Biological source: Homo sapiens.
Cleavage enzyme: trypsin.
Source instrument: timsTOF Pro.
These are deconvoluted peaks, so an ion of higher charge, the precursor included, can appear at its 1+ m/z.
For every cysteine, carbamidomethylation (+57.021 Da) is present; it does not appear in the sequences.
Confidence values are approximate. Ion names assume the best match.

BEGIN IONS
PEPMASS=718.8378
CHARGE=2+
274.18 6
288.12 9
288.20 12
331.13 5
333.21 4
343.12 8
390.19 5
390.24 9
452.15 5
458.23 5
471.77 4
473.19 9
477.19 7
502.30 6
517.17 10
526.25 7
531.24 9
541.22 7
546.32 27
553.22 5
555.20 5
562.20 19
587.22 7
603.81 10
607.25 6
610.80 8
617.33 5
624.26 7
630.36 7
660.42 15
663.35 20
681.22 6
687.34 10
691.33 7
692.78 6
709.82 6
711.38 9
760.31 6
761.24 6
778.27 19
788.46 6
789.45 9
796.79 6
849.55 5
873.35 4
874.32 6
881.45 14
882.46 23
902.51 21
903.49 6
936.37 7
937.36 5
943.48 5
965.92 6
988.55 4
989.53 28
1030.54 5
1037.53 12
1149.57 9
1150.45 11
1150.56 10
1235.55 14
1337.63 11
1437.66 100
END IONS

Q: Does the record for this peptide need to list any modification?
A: Negative.

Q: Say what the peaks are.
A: [(333.21, "y3"), (390.24, "y4"), (546.32, "y6"), (788.46, "y8"), (989.53, "y10"), (1149.57, "y11"), (610.80, "y12^2"), (288.12, "b3"), (778.27, "b7"), (517.17, "b5-H2O"), (761.24, "b7-NH3"), (873.35, "b8-H2O"), (874.32, "b8-NH3"), (709.82, "parent-H2O^2")]

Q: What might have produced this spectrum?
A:
1. DTACSNEIGVGVSK, probability 99%

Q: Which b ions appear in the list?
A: b3 and b7.

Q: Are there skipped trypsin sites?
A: Zero missed sites.

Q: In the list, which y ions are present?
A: y3, y4, y6, y8, y10, y11 and y12.

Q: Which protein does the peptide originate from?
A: Fibrillin-1 (FBN1, P35555), residues 1546 to 1559.